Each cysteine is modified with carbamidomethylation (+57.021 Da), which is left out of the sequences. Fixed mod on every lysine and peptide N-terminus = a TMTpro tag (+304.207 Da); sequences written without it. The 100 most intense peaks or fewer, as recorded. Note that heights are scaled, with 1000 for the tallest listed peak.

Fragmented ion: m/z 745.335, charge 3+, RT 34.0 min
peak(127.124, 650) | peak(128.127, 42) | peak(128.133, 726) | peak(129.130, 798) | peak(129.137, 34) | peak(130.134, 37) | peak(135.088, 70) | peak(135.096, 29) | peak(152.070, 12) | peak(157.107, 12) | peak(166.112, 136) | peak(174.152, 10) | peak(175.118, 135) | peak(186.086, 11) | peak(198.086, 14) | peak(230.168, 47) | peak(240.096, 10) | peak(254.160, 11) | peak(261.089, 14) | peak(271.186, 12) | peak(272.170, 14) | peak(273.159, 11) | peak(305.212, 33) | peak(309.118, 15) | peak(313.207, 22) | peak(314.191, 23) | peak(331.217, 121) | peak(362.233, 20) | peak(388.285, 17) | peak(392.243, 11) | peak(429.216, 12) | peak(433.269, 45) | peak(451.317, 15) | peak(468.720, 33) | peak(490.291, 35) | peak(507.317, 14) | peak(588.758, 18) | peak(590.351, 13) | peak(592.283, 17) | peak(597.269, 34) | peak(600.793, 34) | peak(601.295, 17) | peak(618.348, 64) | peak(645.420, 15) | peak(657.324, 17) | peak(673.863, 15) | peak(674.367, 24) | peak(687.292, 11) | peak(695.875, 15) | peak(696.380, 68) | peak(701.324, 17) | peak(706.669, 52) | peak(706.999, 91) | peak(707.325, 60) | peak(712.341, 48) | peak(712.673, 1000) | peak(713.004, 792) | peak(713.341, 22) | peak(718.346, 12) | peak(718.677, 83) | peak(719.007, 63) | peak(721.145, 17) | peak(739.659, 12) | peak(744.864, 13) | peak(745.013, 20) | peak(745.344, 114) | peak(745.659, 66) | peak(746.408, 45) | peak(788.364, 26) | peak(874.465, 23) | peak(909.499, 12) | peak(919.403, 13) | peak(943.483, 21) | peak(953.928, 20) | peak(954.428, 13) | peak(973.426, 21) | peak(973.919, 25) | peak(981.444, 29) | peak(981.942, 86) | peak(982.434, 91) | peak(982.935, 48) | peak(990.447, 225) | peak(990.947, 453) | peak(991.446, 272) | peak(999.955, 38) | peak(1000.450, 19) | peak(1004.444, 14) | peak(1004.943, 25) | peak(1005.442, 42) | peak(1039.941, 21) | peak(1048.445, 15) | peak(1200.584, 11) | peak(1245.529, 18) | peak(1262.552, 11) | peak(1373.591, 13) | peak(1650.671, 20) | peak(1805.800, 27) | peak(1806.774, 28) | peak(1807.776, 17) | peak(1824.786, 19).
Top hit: GAGQQQS(ph)QEMMEVDRR
Confidence: 99%
Mods: phosphorylation on S7
Chemical formula: C79[13C]7H146N27[15N]2O34PS2
Theoretical neutral mass: 2232.9942 Da
Bonds covered: 10 of 15
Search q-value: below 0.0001
Marked peaks: 127.124: tag reporter | 128.127: tag reporter | 128.133: tag reporter | 129.130: tag reporter | 129.137: tag reporter | 130.134: tag reporter | 157.107: y1-H2O | 166.112: y2++ | 175.118: y1 | 186.086: internal GQ | 261.089: internal EM | 273.159: y4++ | 305.212: intact tag | 313.207: y2-H2O | 314.191: y2-NH3 | 331.217: y2 | 362.233: b1 | 429.216: y3-NH3 | 433.269: b2 | 468.720: y7++ | 490.291: b3 | 588.758: y9-NH3++ | 590.351: a4 | 597.269: y9++ | 618.348: b4 | 657.324: y5-NH3 | 712.673: parent-H3PO4+++ | 713.004: parent-H3PO4+++ 13C | 713.341: parent-H3PO4+++ 13C2 | 788.364: y6-NH3 | 874.465: b6 | 919.403: y7-NH3 | 943.483: b7-H3PO4 | 981.444: b15-H3PO4++ | 1048.445: y8-NH3 | 1200.584: b9-H3PO4 | 1262.552: y10-H3PO4 | 1805.800: b14-H3PO4

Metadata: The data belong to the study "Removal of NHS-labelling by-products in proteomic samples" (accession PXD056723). The study covers Homo sapiens and Bos taurus. Sample details: strain: Expi293; material: cell line tryptic peptides; treatment: pooled quench conditions; extract: phosphopeptide enriched (Zr IMAC); pooled channels: Tris, hydroxylamine, methylamine quench. For digestion, trypsin was used. The instrument in this experiment was Orbitrap Ascend; ions were fragmented by HCD.